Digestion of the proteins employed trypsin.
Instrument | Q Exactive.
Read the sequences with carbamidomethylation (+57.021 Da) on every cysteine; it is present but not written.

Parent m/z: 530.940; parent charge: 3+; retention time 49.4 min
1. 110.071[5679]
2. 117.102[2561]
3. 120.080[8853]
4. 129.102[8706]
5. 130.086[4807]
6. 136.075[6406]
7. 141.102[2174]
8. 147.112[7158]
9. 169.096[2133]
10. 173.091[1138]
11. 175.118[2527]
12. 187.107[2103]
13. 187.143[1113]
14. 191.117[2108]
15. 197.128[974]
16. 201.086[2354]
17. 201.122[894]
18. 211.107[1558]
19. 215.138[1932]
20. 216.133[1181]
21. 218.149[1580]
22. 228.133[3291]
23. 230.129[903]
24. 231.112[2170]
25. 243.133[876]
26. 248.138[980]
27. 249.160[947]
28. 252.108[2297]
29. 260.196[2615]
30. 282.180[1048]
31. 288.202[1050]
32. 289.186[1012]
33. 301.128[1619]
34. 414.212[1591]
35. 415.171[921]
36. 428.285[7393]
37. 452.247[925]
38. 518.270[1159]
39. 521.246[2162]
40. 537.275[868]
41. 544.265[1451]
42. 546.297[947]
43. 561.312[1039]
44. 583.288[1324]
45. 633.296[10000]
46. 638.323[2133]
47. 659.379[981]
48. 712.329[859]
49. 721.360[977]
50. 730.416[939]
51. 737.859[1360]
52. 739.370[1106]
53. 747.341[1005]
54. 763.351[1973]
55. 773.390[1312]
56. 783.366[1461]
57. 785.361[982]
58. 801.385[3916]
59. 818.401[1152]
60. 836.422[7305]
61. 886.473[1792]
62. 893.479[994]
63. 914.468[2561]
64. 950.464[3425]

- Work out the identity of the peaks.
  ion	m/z
imm. F	120.08
y7	836.42
imm. Y	136.08
imm. H	110.07
y8	950.46
b2	228.13
y1	175.12
y5	638.32
internal-IYH	414.21
b2-NH3	211.11
y9++	544.27
y12-NH3++	737.86
y6	739.37
y6-H2O	721.36
internal-YHN	415.17
y4	537.28

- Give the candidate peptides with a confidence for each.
  VQIYHNPTTNTFR
Certainty: 99%
Further peaks fit a co-eluting peptide: QFAEMYAAK (2+), giving y1 147.11, y2 218.15, y3 289.19, y4 452.25, y5 583.29, y6 712.33, y7 783.37